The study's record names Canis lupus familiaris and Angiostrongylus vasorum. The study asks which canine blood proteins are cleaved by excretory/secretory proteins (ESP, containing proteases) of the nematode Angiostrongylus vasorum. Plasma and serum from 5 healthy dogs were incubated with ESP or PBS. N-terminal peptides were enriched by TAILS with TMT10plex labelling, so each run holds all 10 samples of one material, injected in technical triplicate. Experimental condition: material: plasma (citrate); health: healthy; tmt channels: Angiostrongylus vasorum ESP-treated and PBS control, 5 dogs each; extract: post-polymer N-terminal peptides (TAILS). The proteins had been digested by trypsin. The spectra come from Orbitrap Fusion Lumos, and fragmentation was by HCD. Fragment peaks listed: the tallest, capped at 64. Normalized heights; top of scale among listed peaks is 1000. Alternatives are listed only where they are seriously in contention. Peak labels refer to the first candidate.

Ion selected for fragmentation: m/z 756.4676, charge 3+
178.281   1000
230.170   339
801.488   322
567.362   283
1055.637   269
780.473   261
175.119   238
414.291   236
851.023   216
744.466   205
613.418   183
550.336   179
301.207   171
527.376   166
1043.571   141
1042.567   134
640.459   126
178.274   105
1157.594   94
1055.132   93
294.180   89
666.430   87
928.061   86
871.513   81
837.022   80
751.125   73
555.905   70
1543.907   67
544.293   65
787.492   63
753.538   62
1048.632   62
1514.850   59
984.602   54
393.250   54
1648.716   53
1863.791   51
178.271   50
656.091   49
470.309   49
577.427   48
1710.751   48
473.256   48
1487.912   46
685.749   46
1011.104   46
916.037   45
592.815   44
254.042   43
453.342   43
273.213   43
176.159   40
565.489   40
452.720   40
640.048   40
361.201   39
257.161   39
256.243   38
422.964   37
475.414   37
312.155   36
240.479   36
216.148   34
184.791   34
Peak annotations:
y1: 175.119
y4: 470.309
y5: 567.362
y6: 666.430
y7: 780.473
y9: 1042.567
y10: 1157.594
y11: 1514.850
b1: 301.207
b2: 414.291
b3: 527.376
b4: 640.459
b5: 753.538
b6^2: 555.905
b7^2: 613.418
b9: 1487.912
b9^2: 744.466
b10^2: 801.488
b11^2: 851.023
y2-NH3: 257.161
y5-NH3: 550.336
a1: 273.213
VPP internal: 294.180
VPPV internal: 393.250
LLLL internal: 453.342
whole tag: 230.170
y9 13C: 1043.571
Possible sequences:
#1 (tmt)-ALLLLK(tmt)DFDNVPPVVR (0.99)
Mods: a TMT 6/10/11-plex tag on the N-terminus and a TMT 6/10/11-plex tag on K6
Elemental formula: C101[13C]8H181N23[15N]2O26
Theoretical neutral mass: 2266.3819 Da
Precursor mass error: -0.4 ppm
Cleavages seen: 12 of 15
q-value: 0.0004
Neutral mass: 2266.381 Da